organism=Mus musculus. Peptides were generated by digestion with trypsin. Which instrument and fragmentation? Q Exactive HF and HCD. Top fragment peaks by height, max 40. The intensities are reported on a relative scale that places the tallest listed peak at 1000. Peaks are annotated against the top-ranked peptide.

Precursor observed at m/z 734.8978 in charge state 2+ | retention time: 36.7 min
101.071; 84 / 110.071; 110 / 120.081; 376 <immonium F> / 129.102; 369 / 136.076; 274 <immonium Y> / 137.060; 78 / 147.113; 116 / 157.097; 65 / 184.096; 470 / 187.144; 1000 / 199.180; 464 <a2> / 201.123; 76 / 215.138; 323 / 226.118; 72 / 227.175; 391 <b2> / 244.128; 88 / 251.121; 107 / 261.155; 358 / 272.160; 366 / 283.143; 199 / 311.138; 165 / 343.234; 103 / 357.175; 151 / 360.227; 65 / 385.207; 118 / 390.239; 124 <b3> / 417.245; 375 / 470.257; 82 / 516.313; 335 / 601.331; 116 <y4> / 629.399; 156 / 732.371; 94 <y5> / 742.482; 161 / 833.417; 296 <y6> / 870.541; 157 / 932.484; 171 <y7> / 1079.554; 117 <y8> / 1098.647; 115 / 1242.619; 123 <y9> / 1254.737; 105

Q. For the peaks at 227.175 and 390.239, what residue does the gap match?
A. The residue mass of tyrosine (Y) is 163.063, which matches the gap of 163.064.

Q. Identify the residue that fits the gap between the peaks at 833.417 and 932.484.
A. A residue mass of 99.068, that of valine (V), matches the observed gap of 99.067.

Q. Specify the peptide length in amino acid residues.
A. Number of residues: 11.

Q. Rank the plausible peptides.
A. {"IIYFVTMTK(+100.02)PR": "almost certain, 99%"}

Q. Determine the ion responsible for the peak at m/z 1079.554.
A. Assignment for m/z 1079.554: y8, i.e. the last 8 residues (FVTMTKPR), charge 1+.

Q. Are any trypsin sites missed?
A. Count: 0.

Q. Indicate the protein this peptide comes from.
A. NADH-ubiquinone oxidoreductase chain 5 (Mtnd5, P03921), residues 426 to 436; it is shared, with other genes numbering 4.